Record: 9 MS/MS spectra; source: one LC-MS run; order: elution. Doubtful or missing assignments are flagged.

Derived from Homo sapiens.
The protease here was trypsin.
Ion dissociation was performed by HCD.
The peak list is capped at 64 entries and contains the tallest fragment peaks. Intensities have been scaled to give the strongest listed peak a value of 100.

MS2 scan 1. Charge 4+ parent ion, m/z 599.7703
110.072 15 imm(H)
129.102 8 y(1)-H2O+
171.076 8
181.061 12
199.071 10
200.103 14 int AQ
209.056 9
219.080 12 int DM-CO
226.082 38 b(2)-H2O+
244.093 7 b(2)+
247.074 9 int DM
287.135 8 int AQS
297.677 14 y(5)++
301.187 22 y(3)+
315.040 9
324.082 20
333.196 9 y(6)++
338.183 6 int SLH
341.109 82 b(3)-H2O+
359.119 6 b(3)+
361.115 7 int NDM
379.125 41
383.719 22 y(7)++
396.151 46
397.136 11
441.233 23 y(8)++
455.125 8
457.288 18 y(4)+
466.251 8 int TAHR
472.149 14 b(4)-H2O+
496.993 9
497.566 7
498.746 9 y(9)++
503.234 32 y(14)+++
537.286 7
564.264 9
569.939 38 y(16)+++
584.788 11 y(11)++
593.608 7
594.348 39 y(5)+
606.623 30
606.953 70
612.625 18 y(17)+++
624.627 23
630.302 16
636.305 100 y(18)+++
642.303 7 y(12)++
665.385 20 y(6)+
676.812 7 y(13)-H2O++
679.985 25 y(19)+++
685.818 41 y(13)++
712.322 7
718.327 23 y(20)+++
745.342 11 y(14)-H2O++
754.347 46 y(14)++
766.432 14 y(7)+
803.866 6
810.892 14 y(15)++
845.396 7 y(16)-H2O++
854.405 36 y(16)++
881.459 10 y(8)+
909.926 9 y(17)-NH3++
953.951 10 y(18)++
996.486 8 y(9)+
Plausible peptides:
* ENDMAQSLHSDTADDTAHRPGK [0.99]
Modified residues: none; Organism: Homo sapiens; Neutral mass: 2395.052 Da

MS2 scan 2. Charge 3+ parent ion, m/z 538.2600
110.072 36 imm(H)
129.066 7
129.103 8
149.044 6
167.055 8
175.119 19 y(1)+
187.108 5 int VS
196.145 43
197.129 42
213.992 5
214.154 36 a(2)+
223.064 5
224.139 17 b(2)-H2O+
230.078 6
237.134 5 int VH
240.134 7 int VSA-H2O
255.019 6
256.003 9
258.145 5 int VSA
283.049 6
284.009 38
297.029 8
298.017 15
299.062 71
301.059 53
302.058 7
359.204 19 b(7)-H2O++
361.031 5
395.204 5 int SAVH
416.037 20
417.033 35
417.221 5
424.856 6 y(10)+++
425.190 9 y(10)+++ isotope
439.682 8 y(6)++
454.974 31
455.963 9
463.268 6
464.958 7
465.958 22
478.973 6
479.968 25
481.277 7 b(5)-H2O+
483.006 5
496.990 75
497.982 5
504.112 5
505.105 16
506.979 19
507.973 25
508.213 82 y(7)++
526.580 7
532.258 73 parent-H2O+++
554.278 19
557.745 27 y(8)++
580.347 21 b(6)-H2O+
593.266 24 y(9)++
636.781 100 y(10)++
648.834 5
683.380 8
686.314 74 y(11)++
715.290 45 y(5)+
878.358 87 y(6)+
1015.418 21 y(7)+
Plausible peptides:
* QIVSAVHYC(+57.02)HQN(+0.98)R [0.60]
* QIVSAVHYC(+57.02)HQ(+0.98)NR [0.40]
The doubt is over which residue is modified.
Organism: Homo sapiens; Neutral mass: 1611.758 Da

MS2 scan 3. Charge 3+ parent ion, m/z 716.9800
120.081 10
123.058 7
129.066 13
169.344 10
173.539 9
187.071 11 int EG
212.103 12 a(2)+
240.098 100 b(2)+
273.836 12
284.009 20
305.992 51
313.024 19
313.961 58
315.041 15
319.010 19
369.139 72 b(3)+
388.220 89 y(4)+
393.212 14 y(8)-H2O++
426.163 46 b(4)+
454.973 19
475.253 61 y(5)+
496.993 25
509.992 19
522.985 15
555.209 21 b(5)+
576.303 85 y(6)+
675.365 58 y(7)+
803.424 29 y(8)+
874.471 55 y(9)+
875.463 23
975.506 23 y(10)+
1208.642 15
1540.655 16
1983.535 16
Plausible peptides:
* (-17.03)-QQEGEASSQDMTAQVTSPSGK [0.90]
Modified residues: cyclisation to pyroglutamate on the N-terminus; Organism: Homo sapiens; Neutral mass: 2147.918 Da

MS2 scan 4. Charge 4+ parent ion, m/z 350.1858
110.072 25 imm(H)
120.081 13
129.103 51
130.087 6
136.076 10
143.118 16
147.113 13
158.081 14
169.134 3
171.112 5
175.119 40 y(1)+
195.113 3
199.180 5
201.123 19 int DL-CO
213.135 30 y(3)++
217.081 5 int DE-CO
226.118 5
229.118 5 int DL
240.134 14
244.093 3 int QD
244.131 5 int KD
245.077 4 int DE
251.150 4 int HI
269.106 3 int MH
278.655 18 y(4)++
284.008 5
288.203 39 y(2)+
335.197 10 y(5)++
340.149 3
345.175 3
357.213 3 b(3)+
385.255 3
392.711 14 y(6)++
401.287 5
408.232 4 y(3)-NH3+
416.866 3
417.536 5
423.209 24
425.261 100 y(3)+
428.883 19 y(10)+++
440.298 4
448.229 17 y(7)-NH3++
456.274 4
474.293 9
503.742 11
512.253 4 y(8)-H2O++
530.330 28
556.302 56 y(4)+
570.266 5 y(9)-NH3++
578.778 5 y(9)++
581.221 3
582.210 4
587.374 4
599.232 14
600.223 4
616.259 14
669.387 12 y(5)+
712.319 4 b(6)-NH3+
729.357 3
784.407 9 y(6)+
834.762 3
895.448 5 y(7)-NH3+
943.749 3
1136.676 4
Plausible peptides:
* IKDEQDLMHIR [0.99]
Modified residues: none; Organism: Homo sapiens; Neutral mass: 1396.714 Da

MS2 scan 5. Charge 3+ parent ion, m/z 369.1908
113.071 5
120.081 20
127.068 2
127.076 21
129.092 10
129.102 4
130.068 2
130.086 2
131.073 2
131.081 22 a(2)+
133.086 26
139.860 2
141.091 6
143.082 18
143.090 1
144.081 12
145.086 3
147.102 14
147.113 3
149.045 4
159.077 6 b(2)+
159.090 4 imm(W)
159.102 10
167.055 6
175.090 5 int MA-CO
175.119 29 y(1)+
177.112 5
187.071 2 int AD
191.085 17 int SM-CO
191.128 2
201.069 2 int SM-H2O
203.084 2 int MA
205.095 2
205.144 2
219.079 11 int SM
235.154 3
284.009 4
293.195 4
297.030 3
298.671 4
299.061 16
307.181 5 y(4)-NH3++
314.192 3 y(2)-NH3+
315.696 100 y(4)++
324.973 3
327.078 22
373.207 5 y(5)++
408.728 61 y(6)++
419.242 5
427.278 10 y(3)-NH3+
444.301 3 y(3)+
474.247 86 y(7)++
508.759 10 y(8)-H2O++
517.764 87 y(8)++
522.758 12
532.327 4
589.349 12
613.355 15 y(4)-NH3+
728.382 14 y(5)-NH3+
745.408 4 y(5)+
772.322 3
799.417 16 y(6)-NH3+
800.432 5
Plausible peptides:
* ASMADWLRR [0.99]
Modified residues: none; Organism: Homo sapiens; Neutral mass: 1104.551 Da

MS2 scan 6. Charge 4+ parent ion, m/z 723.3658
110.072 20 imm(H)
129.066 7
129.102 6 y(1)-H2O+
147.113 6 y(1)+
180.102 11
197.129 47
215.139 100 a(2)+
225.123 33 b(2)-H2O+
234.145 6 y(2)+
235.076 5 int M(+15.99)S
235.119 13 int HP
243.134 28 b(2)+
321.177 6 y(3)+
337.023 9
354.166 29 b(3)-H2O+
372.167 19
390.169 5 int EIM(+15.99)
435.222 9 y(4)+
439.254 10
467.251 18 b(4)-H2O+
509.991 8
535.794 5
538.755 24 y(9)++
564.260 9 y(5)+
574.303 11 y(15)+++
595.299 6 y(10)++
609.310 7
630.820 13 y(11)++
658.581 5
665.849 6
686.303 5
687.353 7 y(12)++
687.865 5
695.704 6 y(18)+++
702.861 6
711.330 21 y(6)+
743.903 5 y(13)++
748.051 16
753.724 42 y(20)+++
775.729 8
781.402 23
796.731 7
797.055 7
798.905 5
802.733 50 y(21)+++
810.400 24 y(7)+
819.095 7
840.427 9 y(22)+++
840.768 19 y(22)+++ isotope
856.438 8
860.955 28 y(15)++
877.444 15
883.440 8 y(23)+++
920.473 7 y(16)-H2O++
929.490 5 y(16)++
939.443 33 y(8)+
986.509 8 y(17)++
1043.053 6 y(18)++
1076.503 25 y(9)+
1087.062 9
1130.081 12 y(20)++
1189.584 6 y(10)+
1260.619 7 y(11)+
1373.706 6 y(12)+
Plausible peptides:
* EIEIM(+15.99)SSLNHPHIIAIHEVFENSSK [0.99]
Modified residues: oxidation on M5; Organism: Homo sapiens; Neutral mass: 2889.434 Da

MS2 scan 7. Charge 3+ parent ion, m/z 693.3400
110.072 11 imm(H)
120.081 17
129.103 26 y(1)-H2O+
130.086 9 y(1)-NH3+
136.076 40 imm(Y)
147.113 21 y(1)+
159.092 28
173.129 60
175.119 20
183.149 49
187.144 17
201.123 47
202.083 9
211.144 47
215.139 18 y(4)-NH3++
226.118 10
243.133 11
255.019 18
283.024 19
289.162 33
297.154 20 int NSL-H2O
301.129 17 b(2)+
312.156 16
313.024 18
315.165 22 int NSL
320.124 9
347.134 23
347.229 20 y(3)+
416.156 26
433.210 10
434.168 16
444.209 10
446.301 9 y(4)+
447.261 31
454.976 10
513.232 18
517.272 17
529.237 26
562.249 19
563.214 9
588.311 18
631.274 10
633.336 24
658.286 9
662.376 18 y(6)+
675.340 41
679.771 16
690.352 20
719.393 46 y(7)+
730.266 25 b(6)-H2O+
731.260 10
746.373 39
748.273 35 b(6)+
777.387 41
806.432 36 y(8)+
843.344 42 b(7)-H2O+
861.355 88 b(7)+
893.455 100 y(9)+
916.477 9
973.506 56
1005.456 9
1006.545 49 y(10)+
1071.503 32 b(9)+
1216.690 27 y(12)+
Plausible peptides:
* YHMDNSLPIISSGSEVSLK isolated at M+1 [0.90]
Modified residues: none; Organism: Homo sapiens; Neutral mass: 2076.998 Da (M+1 peak)

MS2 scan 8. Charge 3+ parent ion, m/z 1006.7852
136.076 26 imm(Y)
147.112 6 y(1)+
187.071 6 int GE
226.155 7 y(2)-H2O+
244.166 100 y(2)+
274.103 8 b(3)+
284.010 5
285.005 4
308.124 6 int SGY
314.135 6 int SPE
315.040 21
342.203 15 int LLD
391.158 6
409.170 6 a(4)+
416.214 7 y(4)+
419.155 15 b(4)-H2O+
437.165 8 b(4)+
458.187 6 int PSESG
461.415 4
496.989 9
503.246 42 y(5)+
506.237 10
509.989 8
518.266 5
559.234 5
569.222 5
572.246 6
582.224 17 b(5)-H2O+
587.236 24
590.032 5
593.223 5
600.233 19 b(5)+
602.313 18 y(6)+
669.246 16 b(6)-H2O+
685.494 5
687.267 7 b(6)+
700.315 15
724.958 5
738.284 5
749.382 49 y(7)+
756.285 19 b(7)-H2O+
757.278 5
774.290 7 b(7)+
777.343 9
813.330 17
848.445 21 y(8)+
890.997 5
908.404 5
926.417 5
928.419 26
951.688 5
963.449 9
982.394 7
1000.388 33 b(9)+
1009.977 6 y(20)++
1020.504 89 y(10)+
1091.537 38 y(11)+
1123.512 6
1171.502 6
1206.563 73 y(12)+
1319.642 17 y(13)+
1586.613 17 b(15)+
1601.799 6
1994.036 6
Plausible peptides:
* ESGYYSSPEPSESGELLDAGDVFVSGDPK [0.99]
Modified residues: none; Organism: Homo sapiens; Neutral mass: 3017.334 Da

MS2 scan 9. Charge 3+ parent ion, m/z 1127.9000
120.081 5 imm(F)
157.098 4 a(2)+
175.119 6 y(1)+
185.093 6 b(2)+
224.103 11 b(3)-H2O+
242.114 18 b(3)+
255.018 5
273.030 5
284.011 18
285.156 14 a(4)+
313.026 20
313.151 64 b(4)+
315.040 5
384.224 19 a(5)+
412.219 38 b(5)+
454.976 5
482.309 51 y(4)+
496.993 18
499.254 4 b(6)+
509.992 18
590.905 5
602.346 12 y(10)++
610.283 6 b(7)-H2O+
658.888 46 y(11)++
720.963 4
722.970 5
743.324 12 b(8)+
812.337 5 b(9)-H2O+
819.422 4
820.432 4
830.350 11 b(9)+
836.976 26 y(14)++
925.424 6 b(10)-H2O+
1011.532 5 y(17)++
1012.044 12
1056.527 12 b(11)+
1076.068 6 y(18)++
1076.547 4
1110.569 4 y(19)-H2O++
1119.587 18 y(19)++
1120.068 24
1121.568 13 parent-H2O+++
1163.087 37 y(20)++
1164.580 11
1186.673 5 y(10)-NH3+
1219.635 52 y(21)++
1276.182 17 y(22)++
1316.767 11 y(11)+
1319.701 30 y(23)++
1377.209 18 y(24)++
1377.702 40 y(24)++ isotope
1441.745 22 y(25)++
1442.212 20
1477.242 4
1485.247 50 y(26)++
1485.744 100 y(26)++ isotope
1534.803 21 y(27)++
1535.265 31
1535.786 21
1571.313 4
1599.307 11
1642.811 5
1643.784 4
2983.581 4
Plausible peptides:
* PSGAVSEDSILSSESFDQLDLPERLPEPPLR isolated at M+1 [0.90]
Modified residues: none; Organism: Homo sapiens; Neutral mass: 3380.678 Da (M+1 peak)